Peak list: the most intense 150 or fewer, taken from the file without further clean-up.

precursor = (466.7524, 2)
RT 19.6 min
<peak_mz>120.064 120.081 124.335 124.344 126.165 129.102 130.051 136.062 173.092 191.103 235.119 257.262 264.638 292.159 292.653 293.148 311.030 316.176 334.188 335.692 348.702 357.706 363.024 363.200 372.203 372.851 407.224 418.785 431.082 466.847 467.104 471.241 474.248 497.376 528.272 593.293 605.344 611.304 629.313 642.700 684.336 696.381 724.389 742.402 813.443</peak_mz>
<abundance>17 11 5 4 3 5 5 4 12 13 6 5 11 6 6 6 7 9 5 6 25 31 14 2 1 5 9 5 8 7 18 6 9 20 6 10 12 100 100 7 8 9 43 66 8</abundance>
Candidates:
* HPVHGTLAT (prob. 0.99)
Chemical formula: C41H65N13O12 | Monoisotopic mass: 931.4876 Da | Mass error: +2.9 ppm | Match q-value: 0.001 | Protein match: mRNA export factor RAE1 (RAE1, P78406) | Neutral mass: 931.490 Da | Order taken from the database: H1-P2
Fragment ions:
b(6)-H2O	611.304
b(6)	629.313
b(7)	742.402
b(7)-H2O	724.389
y(1)	120.064
y(2)	191.103
int. PVHGTL	605.344
y(2)-H2O	173.092
b(5)++	264.638
b(8)++	407.224
b(3)-H2O	316.176
b(8)	813.443
b(2)	235.119
b(5)	528.272
b(4)	471.241
b(3)	334.188

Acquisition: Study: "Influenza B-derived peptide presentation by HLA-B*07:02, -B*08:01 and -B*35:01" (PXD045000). The sample originates from Homo sapiens. The sample: strain: C1R.B*35:01; material: B-lymphoblastoid cells; genotype: transfected with HLA-B*35:01; treatment: uninfected; extract: HLA class I peptides immunopurified with W6/32 antibody; fraction: pool 6. Proteolytic digestion was not part of the sample preparation. Data were collected on Q Exactive.